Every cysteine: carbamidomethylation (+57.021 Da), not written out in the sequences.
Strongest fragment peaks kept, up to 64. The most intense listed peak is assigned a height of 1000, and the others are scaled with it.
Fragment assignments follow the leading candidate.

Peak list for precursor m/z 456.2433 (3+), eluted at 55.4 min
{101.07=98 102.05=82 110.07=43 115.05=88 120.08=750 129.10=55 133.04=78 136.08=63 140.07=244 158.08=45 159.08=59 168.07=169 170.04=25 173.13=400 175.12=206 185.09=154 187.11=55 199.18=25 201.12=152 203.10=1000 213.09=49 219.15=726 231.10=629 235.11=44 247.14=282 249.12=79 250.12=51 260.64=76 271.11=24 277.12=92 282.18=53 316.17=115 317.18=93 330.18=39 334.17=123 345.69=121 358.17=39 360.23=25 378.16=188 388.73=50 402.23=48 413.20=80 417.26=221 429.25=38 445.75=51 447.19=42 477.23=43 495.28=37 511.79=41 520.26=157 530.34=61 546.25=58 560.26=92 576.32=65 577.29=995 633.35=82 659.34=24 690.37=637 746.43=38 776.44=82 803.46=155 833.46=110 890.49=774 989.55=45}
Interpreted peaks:
| m/z | ion |
|---|---|
| 102.05 | immonium E |
| 120.08 | immonium F |
| 133.04 | immonium C(cam) |
| 173.13 | int(SL-28) |
| 175.12 | y1 |
| 187.11 | int(VS) |
| 201.12 | int(SL) |
| 203.10 | a2 |
| 213.09 | b2-18 |
| 219.15 | int(FV-28) |
| 231.10 | b2 |
| 247.14 | int(FV) |
| 249.12 | int(EF-28) |
| 277.12 | int(EF) |
| 316.17 | int(FVS-18) |
| 334.17 | int(FVS) |
| 345.69 | y4^2 |
| 378.16 | b3 |
| 402.23 | y5^2 |
| 417.26 | y2 |
| 445.75 | y6^2 |
| 477.23 | b4 |
| 495.28 | y7^2 |
| 546.25 | b5-18 |
| 560.26 | y3-17 |
| 577.29 | y3 |
| 659.34 | b6-18 |
| 690.37 | y4 |
| 803.46 | y5 |
| 890.49 | y6 |
| 989.55 | y7 |
Top hit: TEFVSLLCK[+114.0429]R [0.99]
Modifications: a diglycine remnant of ubiquitin on K9 | Molecular formula: C59H99N17O18S | Monoisotopic mass: 1365.7075 Da | Precursor error: +0.4 ppm | Share of listed intensity explained: 78% | Backbone bonds with an ion: 8 of 9 | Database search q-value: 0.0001 | From protein: Unconventional myosin-If (Myo1f, P70248) | Position in protein: 849-858 | Species: Mus musculus | Residues the ladder does not order: T1-E2

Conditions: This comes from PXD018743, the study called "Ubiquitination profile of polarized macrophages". The specimen is from Mus musculus. Urea lysis, DTT reduction, iodoacetamide alkylation, trypsin digestion, C18 desalting, K-ε-GG antibody enrichment (PTMScan); nanoLC on 30 cm C18 column, Q Exactive Plus data-dependent top 10, positive mode. Sample details: material: macrophages; treatment: vehicle (PBS); extract: K-ε-GG ubiquitin remnant peptide enrichment. The digest was prepared with trypsin. The fragments were produced by HCD.